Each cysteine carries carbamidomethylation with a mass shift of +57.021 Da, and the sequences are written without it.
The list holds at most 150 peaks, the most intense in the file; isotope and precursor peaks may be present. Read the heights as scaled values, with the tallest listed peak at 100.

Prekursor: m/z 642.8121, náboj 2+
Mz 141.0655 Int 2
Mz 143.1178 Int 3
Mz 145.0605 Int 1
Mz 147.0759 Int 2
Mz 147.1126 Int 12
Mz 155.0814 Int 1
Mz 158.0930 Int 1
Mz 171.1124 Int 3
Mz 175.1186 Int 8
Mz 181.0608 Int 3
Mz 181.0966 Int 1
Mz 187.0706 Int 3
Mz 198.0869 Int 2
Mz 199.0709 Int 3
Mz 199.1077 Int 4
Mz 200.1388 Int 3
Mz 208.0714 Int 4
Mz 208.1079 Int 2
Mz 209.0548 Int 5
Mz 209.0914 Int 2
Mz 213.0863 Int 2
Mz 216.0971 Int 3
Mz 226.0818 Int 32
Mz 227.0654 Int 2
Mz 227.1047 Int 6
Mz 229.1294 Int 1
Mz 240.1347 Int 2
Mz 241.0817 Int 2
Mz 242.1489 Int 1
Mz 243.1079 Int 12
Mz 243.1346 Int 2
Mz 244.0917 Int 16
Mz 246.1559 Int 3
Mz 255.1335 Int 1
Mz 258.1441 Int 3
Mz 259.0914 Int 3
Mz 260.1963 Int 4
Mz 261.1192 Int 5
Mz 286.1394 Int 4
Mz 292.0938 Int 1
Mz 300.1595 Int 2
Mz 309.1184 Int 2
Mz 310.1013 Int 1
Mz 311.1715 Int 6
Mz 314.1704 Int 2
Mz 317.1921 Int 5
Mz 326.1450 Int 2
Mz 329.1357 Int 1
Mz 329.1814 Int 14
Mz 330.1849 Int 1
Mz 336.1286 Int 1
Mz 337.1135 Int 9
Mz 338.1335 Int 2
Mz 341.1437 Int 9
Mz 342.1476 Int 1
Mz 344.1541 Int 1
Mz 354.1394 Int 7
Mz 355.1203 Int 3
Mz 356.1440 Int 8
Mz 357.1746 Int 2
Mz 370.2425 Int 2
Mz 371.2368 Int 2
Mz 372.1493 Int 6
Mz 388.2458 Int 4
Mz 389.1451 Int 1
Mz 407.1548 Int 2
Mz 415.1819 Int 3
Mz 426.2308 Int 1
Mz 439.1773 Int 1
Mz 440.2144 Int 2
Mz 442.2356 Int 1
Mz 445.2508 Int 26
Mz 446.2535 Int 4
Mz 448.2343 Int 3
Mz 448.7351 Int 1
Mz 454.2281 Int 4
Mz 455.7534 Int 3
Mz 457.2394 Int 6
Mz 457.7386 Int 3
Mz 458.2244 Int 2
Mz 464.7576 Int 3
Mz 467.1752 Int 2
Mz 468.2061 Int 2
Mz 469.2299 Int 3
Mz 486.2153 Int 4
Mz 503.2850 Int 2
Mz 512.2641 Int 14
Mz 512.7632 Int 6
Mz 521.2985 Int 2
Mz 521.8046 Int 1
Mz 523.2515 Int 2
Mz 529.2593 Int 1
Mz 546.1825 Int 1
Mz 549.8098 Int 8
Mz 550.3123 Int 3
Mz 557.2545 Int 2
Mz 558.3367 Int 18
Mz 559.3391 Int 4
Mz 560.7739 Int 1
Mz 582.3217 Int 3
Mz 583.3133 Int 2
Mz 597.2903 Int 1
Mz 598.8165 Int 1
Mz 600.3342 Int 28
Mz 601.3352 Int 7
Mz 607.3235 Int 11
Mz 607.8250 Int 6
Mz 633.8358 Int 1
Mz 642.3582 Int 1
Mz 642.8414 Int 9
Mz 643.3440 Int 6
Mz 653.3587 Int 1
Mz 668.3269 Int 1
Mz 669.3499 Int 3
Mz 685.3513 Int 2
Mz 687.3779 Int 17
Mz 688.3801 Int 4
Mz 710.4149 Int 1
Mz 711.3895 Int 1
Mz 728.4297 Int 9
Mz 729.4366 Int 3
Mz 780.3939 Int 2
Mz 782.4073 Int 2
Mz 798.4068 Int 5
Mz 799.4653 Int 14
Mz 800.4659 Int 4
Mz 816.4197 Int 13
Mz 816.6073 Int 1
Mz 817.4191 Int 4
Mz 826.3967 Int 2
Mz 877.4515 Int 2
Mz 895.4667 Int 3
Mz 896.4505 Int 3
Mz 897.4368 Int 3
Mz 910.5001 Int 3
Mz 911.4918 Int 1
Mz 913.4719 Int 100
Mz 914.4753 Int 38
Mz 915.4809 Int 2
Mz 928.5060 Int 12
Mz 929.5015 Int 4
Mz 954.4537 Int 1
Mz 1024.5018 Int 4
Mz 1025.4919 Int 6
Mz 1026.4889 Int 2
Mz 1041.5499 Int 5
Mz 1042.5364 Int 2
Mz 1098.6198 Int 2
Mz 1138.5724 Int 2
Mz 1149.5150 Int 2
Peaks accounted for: y1 +R = 175.1186; y2 +A = 246.1559; y3 +A = 317.1921; y5 +GA = 445.2508; y6 +L = 558.3367; y7 +E = 687.3779; y8 +E = 816.4197; y9 +P = 913.4719; y9 2+ = 457.2394; b2 +EN = 244.0917; b3 +Q = 372.1493; y1-NH3 = 158.0930; y2-NH3 = 229.1294; y8-H2O = 798.4068; y9-H2O = 895.4667; y9-NH3 = 896.4505; y9-H2O 2+ = 448.2343; y10-NH3 = 1024.5018; y10-H2O 2+ = 512.2641; b2-H2O = 226.0818; b2-NH3 = 227.0654; b3-H2O = 354.1394; b3-NH3 = 355.1203; a2 = 216.0971; a3 = 344.1541; internal LG-CO = 143.1178; internal LG = 171.1124; internal EE-H2O = 241.0817; internal LGA = 242.1489; internal NQ = 243.1079; internal EL = 243.1346; internal EE = 259.0914; internal PEE-H2O = 338.1335; internal PEE = 356.1440; internal PEEL = 469.2299; internal PEELGA = 597.2903; y5 isotope = 446.2535; y9-H2O 2+ isotope = 448.7351; y9 2+ isotope = 457.7386; y10-H2O 2+ isotope = 512.7632; y6 isotope = 559.3391; y7 isotope = 688.3801; y8 isotope = 817.4191; y9 isotope = 914.4753; y9 2nd isotope = 915.4809
Hits:
- ENQPEELGAAAR 0.99
Chemical formula: C52H85N17O21; Calculated monoisotopic mass: 1283.6106 Da; Mass error: -0.7 ppm; Explained intensity: 53%; Cleavages seen: 9 of 11; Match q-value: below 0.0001; Protein: RNA-binding protein, containing KH domain (Rmet_2190, Q1LLA7); Protein's organism: Cupriavidus metallidurans; Neutral mass: 1283.610 Da
Looks chimeric with: KAEGAPAEAEAPAA (2+, m/z 641.82): b2 = 200.1388; y3 = 258.1441; b3 = 329.1814; y5 = 458.2244; y6 = 529.2593; y9 = 826.3967; b10 = 954.4537; b11 = 1025.4919

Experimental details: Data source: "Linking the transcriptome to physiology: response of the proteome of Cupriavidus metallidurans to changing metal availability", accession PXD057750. The sample was obtained from Cupriavidus metallidurans CH34. The sample: medium: Tris-buffered mineral salt medium with sodium gluconate. Proteins were cut into peptides with trypsin. Note that the data were acquired on Orbitrap Exploris 480 with HCD fragmentation.